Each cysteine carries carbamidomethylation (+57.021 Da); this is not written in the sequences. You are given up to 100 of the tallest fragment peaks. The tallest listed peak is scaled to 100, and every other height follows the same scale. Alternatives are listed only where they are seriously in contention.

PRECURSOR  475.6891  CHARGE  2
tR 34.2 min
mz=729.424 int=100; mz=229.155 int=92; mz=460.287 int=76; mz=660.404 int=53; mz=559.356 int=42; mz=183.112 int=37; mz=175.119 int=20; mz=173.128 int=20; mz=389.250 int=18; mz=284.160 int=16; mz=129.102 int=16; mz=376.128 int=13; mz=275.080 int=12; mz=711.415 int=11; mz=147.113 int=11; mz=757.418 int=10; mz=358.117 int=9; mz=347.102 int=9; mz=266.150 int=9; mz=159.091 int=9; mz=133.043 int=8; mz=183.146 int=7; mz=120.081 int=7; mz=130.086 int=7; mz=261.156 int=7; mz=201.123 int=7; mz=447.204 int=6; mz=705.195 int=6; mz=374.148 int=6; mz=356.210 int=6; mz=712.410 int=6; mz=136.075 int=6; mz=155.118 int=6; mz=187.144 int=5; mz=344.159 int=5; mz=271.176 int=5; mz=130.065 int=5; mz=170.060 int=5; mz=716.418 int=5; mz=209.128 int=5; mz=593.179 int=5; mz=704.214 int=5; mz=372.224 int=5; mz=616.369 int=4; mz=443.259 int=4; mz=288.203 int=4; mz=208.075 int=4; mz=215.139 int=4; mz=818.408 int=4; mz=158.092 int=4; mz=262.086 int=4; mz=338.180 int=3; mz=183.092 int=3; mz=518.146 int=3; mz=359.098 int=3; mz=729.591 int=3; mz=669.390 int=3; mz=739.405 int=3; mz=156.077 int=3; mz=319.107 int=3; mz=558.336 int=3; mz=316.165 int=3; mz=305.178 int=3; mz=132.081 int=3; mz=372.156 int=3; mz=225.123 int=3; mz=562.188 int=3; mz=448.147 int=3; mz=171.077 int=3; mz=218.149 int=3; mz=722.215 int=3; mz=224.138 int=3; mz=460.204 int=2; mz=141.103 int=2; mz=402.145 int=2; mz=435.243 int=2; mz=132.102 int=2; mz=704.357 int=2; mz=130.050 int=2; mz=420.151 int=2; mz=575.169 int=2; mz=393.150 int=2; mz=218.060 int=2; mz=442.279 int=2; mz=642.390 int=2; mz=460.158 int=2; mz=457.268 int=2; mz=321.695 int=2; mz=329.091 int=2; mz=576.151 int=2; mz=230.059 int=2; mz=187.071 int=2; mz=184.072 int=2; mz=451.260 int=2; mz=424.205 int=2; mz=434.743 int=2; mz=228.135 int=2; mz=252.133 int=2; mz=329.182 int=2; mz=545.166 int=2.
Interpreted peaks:
  229.155 y2
  376.128 b3
  275.080 b2
  358.117 b3-H2O
  133.043 a1
  705.195 b6-NH3
  593.179 b5
  704.214 b6-H2O
  518.146 b4-H2O
  359.098 b3-NH3
  722.215 b6
  132.102 y1
  575.169 b5-H2O
  576.151 b5-NH3
Putative IDs:
1. CNTCGEPI: 95%
Formula: C36H59N11O15S2
Monoisotopic mass: 949.3634 Da
Mass error: +0.3 ppm
Share of listed intensity explained: 19%
Backbone bonds with an ion: 5 of 7
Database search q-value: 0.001
Species: Homo sapiens

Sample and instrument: The sample was prepared from Homo sapiens. Experimental condition: material: L-PRF conditioned medium; extract: conditioned medium, 3 kDa ultrafiltration. Proteins were proteolysed with trypsin. Measured on LTQ Orbitrap Elite (HCD).